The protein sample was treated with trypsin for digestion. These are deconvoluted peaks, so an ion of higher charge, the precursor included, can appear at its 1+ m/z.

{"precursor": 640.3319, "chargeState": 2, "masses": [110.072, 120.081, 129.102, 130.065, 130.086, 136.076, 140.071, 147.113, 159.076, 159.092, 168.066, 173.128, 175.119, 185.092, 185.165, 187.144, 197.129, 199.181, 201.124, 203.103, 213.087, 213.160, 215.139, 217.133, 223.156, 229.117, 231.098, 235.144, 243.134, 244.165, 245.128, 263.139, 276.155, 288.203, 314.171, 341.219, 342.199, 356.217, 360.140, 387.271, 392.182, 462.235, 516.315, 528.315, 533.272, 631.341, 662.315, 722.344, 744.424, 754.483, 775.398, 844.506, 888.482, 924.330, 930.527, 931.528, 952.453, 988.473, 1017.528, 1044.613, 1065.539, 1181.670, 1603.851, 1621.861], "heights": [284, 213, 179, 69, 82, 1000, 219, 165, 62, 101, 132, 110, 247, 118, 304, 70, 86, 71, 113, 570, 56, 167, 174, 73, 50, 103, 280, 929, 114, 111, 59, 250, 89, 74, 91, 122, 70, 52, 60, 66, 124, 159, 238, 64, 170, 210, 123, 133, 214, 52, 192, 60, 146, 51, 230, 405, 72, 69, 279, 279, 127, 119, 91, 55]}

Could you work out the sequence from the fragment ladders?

The 2+ precursor at m/z 640.3319 corresponds to a neutral mass of 1278.649 Da.

y ladder, read from the C-terminal end, beginning with water plus a proton (19.018):
y1 147.113: +128.095 = K
y2 276.155: +129.042 = E
y3 462.235: +186.080 = W
y4 533.272: +71.037 = A
y5 662.315: +129.043 = E
y6 775.398: +113.083 = L/I
y7 888.482: +113.084 = L/I
y8 1017.528: +129.046 = E
Last y -> MH+ (whole peptide): 262.13 = a gap consistent with V + Y

From the N-terminus, the b series, with one proton (1.007) as its origin:
b2 263.139: +262.132 = a gap consistent with V + Y
b3 392.182: +129.043 = E

Result: [262.132 Da]ELLEAWEK, incomplete where a mass is shown. Mass does not tell L from I, so L stands for either.

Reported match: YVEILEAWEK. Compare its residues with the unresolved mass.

262.132 Da is YV, whose residues add up to 262.132.
Total: 1278.650 Da calculated, 1278.649 Da from the precursor.

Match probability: 0.99
Marked peaks: 129.10 (y1-H2O) | 130.09 (y1-NH3) | 136.08 (Imm-Y) | 147.11 (y1) | 159.09 (Imm-W) | 235.14 (a2) | 245.13 (b2-H2O) | 263.14 (b2) | 276.16 (y2) | 314.17 (int. LEA) | 356.22 (int. EIL) | 392.18 (b3) | 462.24 (y3) | 533.27 (y4) | 662.32 (y5) | 775.40 (y6) | 888.48 (y7) | 1017.53 (y8)